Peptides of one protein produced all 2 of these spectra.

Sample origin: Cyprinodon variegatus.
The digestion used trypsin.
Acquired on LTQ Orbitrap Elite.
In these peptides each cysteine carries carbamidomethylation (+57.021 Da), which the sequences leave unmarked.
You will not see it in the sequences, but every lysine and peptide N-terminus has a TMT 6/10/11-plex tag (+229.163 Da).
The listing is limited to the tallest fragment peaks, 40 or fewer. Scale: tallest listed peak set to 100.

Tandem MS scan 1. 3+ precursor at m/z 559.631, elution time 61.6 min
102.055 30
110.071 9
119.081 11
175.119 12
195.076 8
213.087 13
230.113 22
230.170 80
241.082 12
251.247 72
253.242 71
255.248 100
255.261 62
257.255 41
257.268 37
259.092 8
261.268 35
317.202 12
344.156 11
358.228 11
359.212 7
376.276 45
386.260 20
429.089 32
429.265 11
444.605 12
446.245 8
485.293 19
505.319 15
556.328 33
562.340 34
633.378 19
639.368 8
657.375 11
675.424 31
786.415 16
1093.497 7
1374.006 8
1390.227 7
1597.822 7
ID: SPAATEEEGAEK [98%]
Ions assigned: 376.276 [y1] | 505.319 [y2] | 633.378 [y4] | 317.202 [b1] | 485.293 [b3] | 556.328 [b4] | 657.375 [b5] | 786.415 [b6] | 639.368 [b5-H2O] | 386.260 [a2] | 102.055 [E immonium] | 230.170 [whole tag]

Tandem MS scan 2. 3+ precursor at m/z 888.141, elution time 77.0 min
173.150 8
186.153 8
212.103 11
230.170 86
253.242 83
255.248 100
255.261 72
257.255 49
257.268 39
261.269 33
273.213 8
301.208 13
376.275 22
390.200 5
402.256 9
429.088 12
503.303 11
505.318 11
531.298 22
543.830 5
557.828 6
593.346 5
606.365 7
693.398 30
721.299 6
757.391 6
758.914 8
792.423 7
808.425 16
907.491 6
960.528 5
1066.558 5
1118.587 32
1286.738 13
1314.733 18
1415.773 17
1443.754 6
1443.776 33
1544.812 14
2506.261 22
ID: ATEPEKAEETPNVDSTEK [99%]
Ions assigned: 376.275 [y1] | 505.318 [y2] | 606.365 [y3] | 693.398 [y4] | 808.425 [y5] | 907.491 [y6] | 1118.587 [y8] | 1066.558 [y15++] | 301.208 [b1] | 402.256 [b2] | 531.298 [b3] | 757.391 [b5] | 557.828 [b6++] | 593.346 [b7++] | 1314.733 [b8] | 1443.776 [b9] | 1544.812 [b10] | 273.213 [a1] | 503.303 [a3] | 1286.738 [a8] | 1415.773 [a9] | 230.170 [whole tag]

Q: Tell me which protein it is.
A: S100 calcium binding protein U (A0A3Q2EBL7).

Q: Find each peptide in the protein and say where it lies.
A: ATEPEKAEETPNVDSTEK (178-195), SPAATEEEGAEK (196-207).

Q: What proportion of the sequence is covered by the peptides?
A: Sequence coverage is 14% (30 of 213 residues).